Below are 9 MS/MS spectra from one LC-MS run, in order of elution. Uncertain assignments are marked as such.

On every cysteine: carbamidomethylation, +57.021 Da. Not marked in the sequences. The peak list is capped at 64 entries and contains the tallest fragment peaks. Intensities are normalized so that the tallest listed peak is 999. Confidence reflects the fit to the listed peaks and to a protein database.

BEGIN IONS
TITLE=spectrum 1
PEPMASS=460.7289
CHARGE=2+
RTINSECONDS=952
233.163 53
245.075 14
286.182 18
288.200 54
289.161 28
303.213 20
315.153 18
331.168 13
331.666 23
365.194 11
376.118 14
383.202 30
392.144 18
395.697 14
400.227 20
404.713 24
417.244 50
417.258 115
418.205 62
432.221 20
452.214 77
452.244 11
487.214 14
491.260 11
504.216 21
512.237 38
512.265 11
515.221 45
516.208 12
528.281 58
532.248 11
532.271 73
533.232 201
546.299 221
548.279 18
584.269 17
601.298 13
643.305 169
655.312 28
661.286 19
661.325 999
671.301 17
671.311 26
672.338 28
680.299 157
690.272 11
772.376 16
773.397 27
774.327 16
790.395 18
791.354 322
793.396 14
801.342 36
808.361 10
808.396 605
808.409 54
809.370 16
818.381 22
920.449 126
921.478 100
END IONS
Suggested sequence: KMEDELR
How sure: good
Labelled peaks: y5 661.325; y5-H2O 643.305; prec 920.449; prec-NH3++ 452.214; y4 532.271; y2 288.200; y3 417.244; b4 504.216; internal-MED 376.118

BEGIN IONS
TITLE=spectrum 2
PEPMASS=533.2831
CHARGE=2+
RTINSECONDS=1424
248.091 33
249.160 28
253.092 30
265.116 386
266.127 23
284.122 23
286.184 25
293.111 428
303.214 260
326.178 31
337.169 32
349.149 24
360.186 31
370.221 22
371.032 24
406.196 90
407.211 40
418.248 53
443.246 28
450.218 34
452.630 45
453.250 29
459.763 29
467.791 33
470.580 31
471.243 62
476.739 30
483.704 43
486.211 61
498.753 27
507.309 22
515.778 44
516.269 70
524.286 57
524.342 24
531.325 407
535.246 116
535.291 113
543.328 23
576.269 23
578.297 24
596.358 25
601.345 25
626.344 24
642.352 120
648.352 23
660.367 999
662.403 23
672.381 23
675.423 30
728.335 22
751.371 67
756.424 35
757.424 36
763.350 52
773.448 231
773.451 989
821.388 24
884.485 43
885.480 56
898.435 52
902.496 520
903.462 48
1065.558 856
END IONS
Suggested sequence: YEIEIDKR
How sure: firm
Labelled peaks: y5 660.367; y6 773.451; prec 1065.558; y7 902.496; b2 293.111; y4 531.325; a2 265.116; y2 303.214; y5-H2O 642.352; b4 535.246; b3 406.196; internal-IEID 471.243; b6 763.350; y7-H2O 884.485; y6-NH3 756.424; y2-NH3 286.184

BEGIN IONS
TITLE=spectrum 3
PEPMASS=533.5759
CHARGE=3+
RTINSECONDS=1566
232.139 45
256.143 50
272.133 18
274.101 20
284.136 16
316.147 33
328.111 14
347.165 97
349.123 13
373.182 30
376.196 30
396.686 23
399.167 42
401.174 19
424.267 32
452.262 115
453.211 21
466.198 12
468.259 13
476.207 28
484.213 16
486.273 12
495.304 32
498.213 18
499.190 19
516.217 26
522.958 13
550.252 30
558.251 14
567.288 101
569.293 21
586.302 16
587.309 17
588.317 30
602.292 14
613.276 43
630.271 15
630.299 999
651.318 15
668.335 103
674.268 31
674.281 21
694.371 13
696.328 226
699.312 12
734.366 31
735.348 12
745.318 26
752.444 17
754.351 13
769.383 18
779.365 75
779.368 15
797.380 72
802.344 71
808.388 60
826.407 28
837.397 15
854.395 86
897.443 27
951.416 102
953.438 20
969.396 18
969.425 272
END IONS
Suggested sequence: EALRD[Dehydrated]ETGDPWDGR
How sure: speculative
Runners-up: E[Dehydrated]ALRDETGDPWDGR [speculative]; EALRDE[Dehydrated]TGDPWDGR [speculative]; EALRDET[Dehydrated]GDPWDGR [speculative]
Labelled peaks, taking the likeliest candidate: y5 630.299; b9 969.425; b6 696.328; b4-H2O 452.262; a6 668.335; b9-H2O 951.416; b5 567.288; y3 347.165; b8 854.395; b7 797.380; y7 802.344; internal-PW-CO 256.143; y2 232.139; y5-NH3 613.276; internal-DPW 399.167; b5-NH3 550.252; a8 826.407; b9-H2O++ 476.207; y4-NH3 516.217; y6 745.318; internal-TGD 274.101; a7 769.383; internal-RD[Dehydrated]ET 484.213; internal-PW 284.136; b7-H2O 779.368; internal-D[Dehydrated]ET 328.111; y13++ 735.348

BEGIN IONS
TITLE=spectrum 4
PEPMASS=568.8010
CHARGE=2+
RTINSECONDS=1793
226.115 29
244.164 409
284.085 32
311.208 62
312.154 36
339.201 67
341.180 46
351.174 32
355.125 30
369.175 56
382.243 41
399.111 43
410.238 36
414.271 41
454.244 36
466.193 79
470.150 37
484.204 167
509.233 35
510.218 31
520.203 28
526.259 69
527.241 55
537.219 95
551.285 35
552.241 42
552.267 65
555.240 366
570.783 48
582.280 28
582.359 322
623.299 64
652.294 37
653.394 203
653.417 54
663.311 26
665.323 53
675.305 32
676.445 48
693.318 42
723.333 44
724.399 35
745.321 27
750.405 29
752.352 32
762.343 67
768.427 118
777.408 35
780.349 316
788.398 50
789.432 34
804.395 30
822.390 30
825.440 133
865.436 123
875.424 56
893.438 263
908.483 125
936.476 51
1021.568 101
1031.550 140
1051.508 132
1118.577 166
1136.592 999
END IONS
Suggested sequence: DLT[Dehydrated]GDAPAGIPK
How sure: good
Labelled peaks: prec 1136.592; y2 244.164; b6 555.240; y6 582.359; b9 780.349; b10 893.438; y7 653.394; b5 484.204; y9 825.440; y10 908.483; a10 865.436; y8 768.427; y11 1021.568; b5-H2O 466.193; internal-PAGI 339.201; b9-H2O 762.343; b4 369.175; b10-H2O 875.424; a4 341.180; b8 723.333; y4 414.271; b7 652.294; b3 312.154; a9 752.352; y8-H2O 750.405

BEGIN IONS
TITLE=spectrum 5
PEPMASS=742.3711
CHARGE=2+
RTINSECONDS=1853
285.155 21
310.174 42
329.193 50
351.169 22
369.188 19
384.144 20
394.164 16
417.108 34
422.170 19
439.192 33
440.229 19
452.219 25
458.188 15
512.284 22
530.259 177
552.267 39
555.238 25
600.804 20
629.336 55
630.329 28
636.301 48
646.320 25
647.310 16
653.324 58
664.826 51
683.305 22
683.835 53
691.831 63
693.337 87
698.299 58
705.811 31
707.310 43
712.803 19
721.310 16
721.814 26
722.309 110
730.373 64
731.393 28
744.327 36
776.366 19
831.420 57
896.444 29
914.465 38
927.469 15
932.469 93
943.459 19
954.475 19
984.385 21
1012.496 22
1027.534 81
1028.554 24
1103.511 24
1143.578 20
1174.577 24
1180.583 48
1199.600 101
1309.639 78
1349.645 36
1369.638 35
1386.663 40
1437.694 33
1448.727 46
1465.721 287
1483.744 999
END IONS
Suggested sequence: VGE[Dehydrated]GNLTTTVGYYK
How sure: fair
Runners-up: VGEGNLT[Dehydrated]TTVGYYK [speculative]
Labelled peaks, taking the likeliest candidate: prec 1483.744; y4 530.259; y11-NH3 1199.600; y8 932.469; y9-H2O 1027.534; y12-H2O 1309.639; y6 730.373; b7 653.324; y7 831.420; y13-H2O++ 683.835; b7-NH3 636.301; y2 310.174; y8-H2O 914.465; b5 439.192; b12 1174.577; internal-GNL 285.155; b5-NH3 422.170; b10 954.475

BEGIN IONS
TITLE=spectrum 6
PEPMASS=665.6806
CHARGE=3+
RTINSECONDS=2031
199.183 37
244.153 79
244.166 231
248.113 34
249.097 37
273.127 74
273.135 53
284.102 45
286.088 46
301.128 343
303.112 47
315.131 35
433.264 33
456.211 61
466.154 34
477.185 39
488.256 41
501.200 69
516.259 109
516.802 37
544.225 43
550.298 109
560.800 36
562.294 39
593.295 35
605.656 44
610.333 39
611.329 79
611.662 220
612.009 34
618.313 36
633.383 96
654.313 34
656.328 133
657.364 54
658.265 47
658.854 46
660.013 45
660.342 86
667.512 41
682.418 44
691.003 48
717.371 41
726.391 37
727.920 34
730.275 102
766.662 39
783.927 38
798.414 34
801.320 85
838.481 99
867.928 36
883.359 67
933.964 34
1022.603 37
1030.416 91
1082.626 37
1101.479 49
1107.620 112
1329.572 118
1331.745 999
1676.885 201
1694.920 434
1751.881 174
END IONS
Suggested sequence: YHQDADALGALRPTLEPK
How sure: good
Labelled peaks: y16 1694.920; b2 301.128; y2 244.166; y16-H2O 1676.885; b16 1751.881; b12++ 656.328; b6 730.275; y12++ 633.383; prec-NH3+++ isotope 660.342; b7 801.320; y17+++ 611.329; a2 273.135; prec-NH3+++ 660.013; b4 544.225; y15++ 783.927; b16-NH3++ 867.928; internal-QDA 315.131

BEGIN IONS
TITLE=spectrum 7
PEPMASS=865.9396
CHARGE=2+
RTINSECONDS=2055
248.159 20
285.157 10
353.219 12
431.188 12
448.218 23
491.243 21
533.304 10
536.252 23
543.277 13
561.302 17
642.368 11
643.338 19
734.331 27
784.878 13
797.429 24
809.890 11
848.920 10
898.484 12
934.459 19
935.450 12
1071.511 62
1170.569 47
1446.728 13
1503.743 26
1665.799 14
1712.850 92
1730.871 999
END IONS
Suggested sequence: LNGLYVHTVNEGGETK
How sure: firm
Labelled peaks: prec 1730.871; y10 1071.511; y11 1170.569; y7 734.331; y14 1503.743; b7 797.429; internal-NGLY 448.218; y10++ 536.252; y5 491.243; y2 248.159; y9 934.459; b6-NH3 643.338; b5 561.302; y13 1446.728; b8 898.484; b6-H2O 642.368; b3 285.157; a5 533.304

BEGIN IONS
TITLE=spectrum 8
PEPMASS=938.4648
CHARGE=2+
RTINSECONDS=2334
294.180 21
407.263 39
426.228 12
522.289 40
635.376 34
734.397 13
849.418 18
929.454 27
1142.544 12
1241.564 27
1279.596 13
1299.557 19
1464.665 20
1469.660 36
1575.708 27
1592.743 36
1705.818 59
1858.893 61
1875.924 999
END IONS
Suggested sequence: AVLQGQHDNYDIDLFK
How sure: firm
Labelled peaks: prec 1875.924; y14 1705.818; y4 522.289; y3 407.263; b13 1469.660; y13 1592.743; y5 635.376; y13-NH3 1575.708; b11 1241.564; prec-H2O++ 929.454; y2 294.180; y12 1464.665; b8 849.418; b7 734.397; y10 1279.596; y9 1142.544

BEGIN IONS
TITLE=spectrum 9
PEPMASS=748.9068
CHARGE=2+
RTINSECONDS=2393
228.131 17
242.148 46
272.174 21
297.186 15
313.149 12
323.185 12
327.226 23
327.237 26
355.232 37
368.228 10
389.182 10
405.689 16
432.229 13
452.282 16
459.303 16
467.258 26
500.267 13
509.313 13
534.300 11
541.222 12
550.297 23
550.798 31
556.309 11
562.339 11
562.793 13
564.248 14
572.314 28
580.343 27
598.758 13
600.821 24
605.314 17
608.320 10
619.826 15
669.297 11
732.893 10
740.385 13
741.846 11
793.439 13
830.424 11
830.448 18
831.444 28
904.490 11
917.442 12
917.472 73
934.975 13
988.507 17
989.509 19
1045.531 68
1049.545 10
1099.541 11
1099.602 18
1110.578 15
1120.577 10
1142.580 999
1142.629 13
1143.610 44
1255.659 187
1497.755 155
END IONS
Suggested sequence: AGILPGASGAEDVLAR
How sure: good
Labelled peaks: y12 1142.580; y13 1255.659; y9 917.472; y11 1045.531; b3 242.148; b4 355.232; b7 580.343; a4 327.237; y10 isotope 989.509; y8 830.448; y10 988.507; b5 452.282; y13-NH3++ 619.826; b6 509.313; y12-H2O++ 562.793; prec-NH3++ 740.385; internal-PGAS 313.149; b7-H2O 562.339; y5-NH3 556.309; b13-H2O 1120.577

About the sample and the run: Species of origin: Caulobacter vibrioides NA1000. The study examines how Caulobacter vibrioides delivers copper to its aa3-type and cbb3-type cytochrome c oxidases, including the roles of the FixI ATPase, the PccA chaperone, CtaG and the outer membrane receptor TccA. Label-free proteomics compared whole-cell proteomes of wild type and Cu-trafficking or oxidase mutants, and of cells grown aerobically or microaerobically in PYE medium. Proteolysis: trypsin. Data acquired on timsTOF Pro.